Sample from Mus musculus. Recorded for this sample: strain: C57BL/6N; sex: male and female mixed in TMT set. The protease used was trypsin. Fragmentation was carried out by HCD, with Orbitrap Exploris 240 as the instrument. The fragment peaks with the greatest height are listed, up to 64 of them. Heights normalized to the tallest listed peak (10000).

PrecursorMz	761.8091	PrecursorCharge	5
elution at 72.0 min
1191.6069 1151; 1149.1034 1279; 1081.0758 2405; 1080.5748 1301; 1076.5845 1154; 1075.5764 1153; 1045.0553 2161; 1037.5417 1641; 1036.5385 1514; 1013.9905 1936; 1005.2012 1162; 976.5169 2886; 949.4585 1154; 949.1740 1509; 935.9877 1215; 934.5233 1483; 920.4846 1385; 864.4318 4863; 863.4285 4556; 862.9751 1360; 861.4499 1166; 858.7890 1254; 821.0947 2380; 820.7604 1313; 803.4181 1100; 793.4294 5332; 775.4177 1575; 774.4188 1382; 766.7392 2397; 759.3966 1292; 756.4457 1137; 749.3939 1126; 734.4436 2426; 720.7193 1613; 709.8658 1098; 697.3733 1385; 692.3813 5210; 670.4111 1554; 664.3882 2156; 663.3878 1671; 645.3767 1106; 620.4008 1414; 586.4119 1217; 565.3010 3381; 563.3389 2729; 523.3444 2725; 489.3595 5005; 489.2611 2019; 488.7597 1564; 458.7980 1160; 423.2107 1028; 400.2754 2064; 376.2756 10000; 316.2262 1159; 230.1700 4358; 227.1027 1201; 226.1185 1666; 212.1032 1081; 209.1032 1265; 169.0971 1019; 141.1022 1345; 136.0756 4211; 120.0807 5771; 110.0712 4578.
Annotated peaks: 376.2756 -> y1, 120.0807 -> Imm-F, 793.4294 -> b5, 692.3813 -> b4, 110.0712 -> Imm-H, 230.1700 -> whole tag, 136.0756 -> Imm-Y, 563.3389 -> b3, 1081.0758 -> y16^2+ M+1, 821.0947 -> y18^3+ M+1, 1045.0553 -> y15^2+, 664.3882 -> a4, 400.2754 -> b2, 226.1185 -> internal PAG, 720.7193 -> y16^3+, 1036.5385 -> y15-17^2+, 697.3733 -> y9-17^2+, 141.1022 -> internal PA-28, 820.7604 -> y18^3+, 1080.5748 -> y16^2+, 1149.1034 -> y17^2+, 209.1032 -> internal HA, 458.7980 -> y5^2+, 316.2262 -> y3^2+, 169.0971 -> internal PA
Best candidate: (tmt)-GIYETPAGTILYHAHLDIEAFTMDREVRK(tmt)
ID confidence: 90%
Modified residues: a TMT 6/10/11-plex tag on the N-terminus and a TMT 6/10/11-plex tag on K29 | Monoisotopic mass: 3804.0075 Da | Mass error: +0.4 ppm | Bonds covered: 11 of 28 | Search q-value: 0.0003 | Precursor neutral mass: 3804.009 Da | Order taken from the database: G1-I2, P6-L11, H15-D24, R25-E26, V27-R28
Another precursor seems to contribute: (tmt)-MGFPSNIVDSAAENMIK(tmt)/3 at m/z 761.40, with 489.3595 -> y2, 565.3010 -> b3, 620.4008 -> y3, 734.4436 -> y4, 863.4285 -> b6, 934.5233 -> y6, 976.5169 -> b7, 1075.5764 -> b8